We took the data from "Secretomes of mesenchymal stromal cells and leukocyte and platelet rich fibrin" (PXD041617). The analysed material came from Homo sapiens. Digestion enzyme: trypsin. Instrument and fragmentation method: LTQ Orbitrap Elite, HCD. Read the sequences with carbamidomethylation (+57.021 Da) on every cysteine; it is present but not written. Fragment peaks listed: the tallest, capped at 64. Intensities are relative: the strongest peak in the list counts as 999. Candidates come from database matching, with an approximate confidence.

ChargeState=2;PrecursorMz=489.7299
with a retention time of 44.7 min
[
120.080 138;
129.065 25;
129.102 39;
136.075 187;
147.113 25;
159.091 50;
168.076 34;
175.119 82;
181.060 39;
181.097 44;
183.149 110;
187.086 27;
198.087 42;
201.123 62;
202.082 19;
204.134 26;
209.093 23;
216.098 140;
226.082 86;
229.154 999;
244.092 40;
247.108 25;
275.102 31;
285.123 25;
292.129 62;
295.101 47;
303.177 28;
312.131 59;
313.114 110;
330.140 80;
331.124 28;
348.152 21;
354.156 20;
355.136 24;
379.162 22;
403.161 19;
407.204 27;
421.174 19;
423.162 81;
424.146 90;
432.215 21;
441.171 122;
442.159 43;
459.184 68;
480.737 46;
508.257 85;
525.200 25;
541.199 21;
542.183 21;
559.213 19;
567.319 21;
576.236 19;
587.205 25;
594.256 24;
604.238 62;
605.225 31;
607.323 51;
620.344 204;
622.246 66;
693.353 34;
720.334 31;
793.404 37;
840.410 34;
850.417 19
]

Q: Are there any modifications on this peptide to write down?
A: No, nothing to report.

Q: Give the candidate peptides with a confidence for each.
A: ENSQYQPI (98%)

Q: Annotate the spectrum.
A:
136.075 Imm-Y
202.082 int NS
216.098 a(2)
226.082 b(2)-H2O
229.154 y(2)
244.092 b(2)
292.129 int QY
312.131 int NSQ-H2O
313.114 b(3)-H2O
330.140 int NSQ
331.124 b(3)
379.162 int SQY
441.171 b(4)-H2O
442.159 b(4)-NH3
459.184 b(4)
604.238 b(5)-H2O
605.225 b(5)-NH3
622.246 b(5)

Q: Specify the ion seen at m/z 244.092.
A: m/z 244.092 is identified as b(2), representing the first 2 residues (EN), charge 1+.

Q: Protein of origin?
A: Complement C5 (C5, P01031), residues 1120 to 1127.